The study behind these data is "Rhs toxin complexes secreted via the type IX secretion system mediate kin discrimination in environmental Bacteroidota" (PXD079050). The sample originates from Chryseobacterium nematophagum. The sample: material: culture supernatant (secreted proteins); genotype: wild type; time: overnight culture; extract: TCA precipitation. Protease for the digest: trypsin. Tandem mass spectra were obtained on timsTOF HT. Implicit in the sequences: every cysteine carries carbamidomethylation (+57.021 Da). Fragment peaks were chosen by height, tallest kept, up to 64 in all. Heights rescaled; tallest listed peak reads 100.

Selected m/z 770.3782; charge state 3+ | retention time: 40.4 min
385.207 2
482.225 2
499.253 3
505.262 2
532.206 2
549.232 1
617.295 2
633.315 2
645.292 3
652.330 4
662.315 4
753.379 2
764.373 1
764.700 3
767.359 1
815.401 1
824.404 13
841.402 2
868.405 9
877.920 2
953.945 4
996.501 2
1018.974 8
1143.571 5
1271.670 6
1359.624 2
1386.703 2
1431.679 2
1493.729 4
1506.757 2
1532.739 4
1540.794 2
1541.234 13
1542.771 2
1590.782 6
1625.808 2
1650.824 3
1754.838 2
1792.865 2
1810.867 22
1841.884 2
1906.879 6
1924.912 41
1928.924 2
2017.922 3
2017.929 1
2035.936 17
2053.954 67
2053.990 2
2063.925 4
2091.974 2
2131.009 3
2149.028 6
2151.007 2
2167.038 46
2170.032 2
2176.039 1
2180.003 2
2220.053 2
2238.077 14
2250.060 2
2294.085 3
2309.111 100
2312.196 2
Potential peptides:
  AAIENYGGFDKFKTDFSEAAK, confident, 99%
Chemical formula: C105H153N25O34
Error: +5.0 ppm
Matched intensity: 83%
Bond coverage: 16 of 20
Measured neutral mass: 2308.113 Da
Order not shown by the fragments: G8-F9, S17-A19, A20-K21
Peaks accounted for:
385.207 2 b4
482.225 2 b5-NH3
499.253 3 b5
505.262 2 y5
532.206 2 ?
549.232 1 ?
617.295 2 ?
633.315 2 ?
645.292 3 b6-NH3
652.330 4 y6
662.315 4 b6
753.379 2 ?
764.373 1 p-H2O 3+
764.700 3 p-NH3 3+
767.359 1 y7
815.401 1 y15-H2O 2+
824.404 13 y15 2+
841.402 2 ?
868.405 9 y8
877.920 2 ?
953.945 4 y17-H2O 2+
996.501 2 y9
1018.974 8 y18-NH3 2+
1143.571 5 y10
1271.670 6 y11
1359.624 2 ?
1386.703 2 y12
1431.679 2 ?
1493.729 4 ?
1506.757 2 ?
1532.739 4 ?
1540.794 2 ?
1541.234 13 ?
1542.771 2 b14
1590.782 6 y14
1625.808 2 ?
1650.824 3 ?
1754.838 2 ?
1792.865 2 y16-H2O
1810.867 22 y16
1841.884 2 ?
1906.879 6 ?
1924.912 41 y17
1928.924 2 ?
2017.922 3 ?
2017.929 1 ?
2035.936 17 y18-H2O
2053.954 67 y18
2053.990 2 ?
2063.925 4 ?
2091.974 2 b19
2131.009 3 ?
2149.028 6 y19-H2O
2151.007 2 ?
2167.038 46 y19
2170.032 2 ?
2176.039 1 ?
2180.003 2 ?
2220.053 2 y20-H2O
2238.077 14 y20
2250.060 2 ?
2294.085 3 ?
2309.111 100 p
2312.196 2 ?